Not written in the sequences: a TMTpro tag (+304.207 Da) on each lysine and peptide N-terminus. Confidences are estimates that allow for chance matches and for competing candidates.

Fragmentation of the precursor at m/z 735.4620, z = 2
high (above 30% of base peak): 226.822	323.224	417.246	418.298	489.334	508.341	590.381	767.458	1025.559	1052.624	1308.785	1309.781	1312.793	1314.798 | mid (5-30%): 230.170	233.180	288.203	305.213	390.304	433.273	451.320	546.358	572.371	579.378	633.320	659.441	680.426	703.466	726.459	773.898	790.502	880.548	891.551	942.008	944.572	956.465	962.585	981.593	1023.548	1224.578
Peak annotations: 451.320 y1 +K, 508.341 y2 +G, 579.378 y3 +A, 680.426 y4 +T, 767.458 y5 +S, 880.548 y6 +I, 981.593 y7 +T, 1052.624 y8 +A, 418.298 b1 +L, 489.334 b2 +A, 590.381 b3 +T, 703.466 b4 +I, 790.502 b5 +S, 891.551 b6 +T, 962.585 b7 +A, 572.371 b3-H2O, 944.572 b7-H2O, 390.304 a1, 726.459 parent-H2O²⁺, 305.213 cleaved tag
ID: LATISTAGK (prob. 0.99)
Elemental formula: C53[13C]14H118N12[15N]4O19
Theoretical neutral mass: 1468.9110 Da
Precursor error: -1.1 ppm
Cleavages seen: 8 of 8
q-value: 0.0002
Species: Bdellovibrio bacteriovorus
Observed mass: 1468.909 Da
Order not shown by the fragments: none

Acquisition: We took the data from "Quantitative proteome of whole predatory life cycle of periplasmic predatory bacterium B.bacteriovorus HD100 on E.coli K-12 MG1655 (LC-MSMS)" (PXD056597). The sample material stems from Bdellovibrio bacteriovorus HD100. The proteins were cleaved with trypsin. The measurements were made on Orbitrap Fusion Lumos.